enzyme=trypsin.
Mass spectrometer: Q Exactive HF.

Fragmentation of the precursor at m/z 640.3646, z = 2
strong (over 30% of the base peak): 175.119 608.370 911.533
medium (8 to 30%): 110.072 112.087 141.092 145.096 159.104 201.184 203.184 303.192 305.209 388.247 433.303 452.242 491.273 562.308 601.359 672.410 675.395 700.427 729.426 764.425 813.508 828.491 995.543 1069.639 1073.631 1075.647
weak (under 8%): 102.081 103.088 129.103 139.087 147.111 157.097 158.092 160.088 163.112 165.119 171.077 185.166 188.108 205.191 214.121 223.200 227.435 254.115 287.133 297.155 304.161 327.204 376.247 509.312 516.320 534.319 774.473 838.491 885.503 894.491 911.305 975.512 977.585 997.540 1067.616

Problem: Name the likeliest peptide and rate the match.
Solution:
- (+304.21)-M(+15.99)VGGVLVER 99%

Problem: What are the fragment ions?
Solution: 112.087 is imm(R-NH3); 158.092 is y1-NH3; 175.119 is y1; 214.121 is VGG internal; 287.133 is y2-NH3; 304.161 is y2; 327.204 is GGVL internal; 452.242 is b1; 516.320 is y4; 601.359 is b4-CH4SO; 608.370 is precursor-CH4SO 2+; 672.410 is y6; 700.427 is b5-CH4SO; 729.426 is y7; 764.425 is b5; 813.508 is b6-CH4SO; 828.491 is y8

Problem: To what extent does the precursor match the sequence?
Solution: Referenced to the computed m/z of 640.3709, the error is -9.8 ppm.

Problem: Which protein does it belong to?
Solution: Prefoldin subunit 2 (PFDN2, A0A452FKK3), residues 73 to 81 (not unique: other genes encoding it, 1).

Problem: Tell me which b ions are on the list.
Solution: b1 and b5.

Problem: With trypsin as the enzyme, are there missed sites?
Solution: None were missed.